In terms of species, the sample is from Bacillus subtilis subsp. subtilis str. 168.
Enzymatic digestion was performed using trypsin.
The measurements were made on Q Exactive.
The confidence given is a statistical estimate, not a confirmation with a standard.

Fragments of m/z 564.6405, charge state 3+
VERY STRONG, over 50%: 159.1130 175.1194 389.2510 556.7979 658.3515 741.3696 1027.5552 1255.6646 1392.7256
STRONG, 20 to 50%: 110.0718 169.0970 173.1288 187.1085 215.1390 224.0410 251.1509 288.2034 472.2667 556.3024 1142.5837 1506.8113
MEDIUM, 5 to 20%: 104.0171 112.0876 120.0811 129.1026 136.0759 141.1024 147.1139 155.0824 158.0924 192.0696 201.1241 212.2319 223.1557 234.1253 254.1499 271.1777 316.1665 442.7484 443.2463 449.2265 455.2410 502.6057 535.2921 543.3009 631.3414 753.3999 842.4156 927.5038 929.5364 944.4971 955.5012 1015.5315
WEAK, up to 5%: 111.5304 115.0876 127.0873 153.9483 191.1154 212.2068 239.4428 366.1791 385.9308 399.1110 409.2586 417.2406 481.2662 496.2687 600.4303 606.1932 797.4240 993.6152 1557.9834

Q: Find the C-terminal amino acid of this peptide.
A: Arginine, i.e. R.

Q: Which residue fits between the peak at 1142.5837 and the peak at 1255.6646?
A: Peak-to-peak difference 113.0809; matches leucine or isoleucine (L/I), residue mass 113.0841.

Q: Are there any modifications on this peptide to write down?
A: No reportable modification.

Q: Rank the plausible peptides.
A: SVLHIDLPERDELR (confidence 98%)

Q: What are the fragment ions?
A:
ion	m/z
Imm-H	110.0718
Imm-R-NH3	112.0876
y1-NH3	158.0924
a2	159.1130
b2-H2O	169.0970
y1	175.1194
b2	187.1085
int. LH-CO	223.1557
int. LH	251.1509
y2-NH3	271.1777
y2	288.2034
int. HID	366.1791
y7-NH3++	449.2265
y12+++	502.6057
y8	1027.5552
y9	1142.5837
y10	1255.6646
y11	1392.7256